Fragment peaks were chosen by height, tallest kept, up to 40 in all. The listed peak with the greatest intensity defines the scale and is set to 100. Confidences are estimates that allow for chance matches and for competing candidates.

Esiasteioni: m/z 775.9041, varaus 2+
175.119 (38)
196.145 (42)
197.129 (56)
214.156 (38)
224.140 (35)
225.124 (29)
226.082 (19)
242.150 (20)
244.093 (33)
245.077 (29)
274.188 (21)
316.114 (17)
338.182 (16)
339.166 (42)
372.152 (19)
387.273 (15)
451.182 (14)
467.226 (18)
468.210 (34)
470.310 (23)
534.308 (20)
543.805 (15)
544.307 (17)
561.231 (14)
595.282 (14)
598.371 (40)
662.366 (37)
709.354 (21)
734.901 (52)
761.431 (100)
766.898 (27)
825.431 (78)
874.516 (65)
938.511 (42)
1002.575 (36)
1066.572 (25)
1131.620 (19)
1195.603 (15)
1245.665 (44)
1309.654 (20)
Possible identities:
1) QLNEQLYQM[Oxidation]IVR: 0.99
Mods: oxidation on M9; Elemental formula: C67H111N19O21S; Share of listed intensity explained: 78%; Source protein: Calpain small subunit 2 (CAPNS2, Q96L46); Location: 184-195; Neutral mass: 1549.794 Da; Order not shown by the fragments: Q1-L2, N3-E4
Ion assignments: 175.119 -> y1, 274.188 -> y2, 387.273 -> y3, 534.308 -> y4, 662.366 -> y5, 825.431 -> y6, 938.511 -> y7, 1066.572 -> y8, 1309.654 -> y10, 242.150 -> b2, 470.310 -> y4-CH4SO, 598.371 -> y5-CH4SO, 761.431 -> y6-CH4SO, 874.516 -> y7-CH4SO, 1002.575 -> y8-CH4SO, 1131.620 -> y9-CH4SO, 1245.665 -> y10-CH4SO, 224.140 -> b2-H2O, 225.124 -> b2-NH3, 338.182 -> b3-H2O, 339.166 -> b3-NH3, 467.226 -> b4-H2O, 468.210 -> b4-NH3, 595.282 -> b5-H2O, 709.354 -> b6-NH3, 214.156 -> a2, 766.898 -> precursor-H2O^2+, 226.082 -> internal NE-H2O, 244.093 -> internal NE, 372.152 -> internal NEQ

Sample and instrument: The sample was obtained from Homo sapiens. Dissociation method: HCD.